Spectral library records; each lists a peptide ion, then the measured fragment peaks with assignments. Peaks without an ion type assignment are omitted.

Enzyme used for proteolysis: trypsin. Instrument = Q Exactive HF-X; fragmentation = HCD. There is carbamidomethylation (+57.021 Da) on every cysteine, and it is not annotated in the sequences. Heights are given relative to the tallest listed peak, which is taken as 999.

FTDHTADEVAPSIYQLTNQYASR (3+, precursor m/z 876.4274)
839.412	999 = y7
1087.483	926 = b10
136.078	681 = immonium Y
952.497	622 = y8
1016.443	483 = b9
1243.622	421 = y10
738.363	408 = y6
1080.558	407 = y9
215.142	400 = internal LT
333.193	298 = y3
917.370	286 = b8
262.155	280 = y2
496.258	272 = y4
292.133	227 = internal YQ
770.902	218 = y13++
280.170	217 = internal PSI-H2O
167.084	208 = internal PS-H2O
175.122	189 = y1
185.095	180 = internal PS
298.181	176 = internal PSI
624.320	163 = y5
120.083	160 = immonium F
589.308	141 = internal PSIYQ
1253.566	129 = b12-H2O
1384.661	114 = b13
Confidence in the match: 99%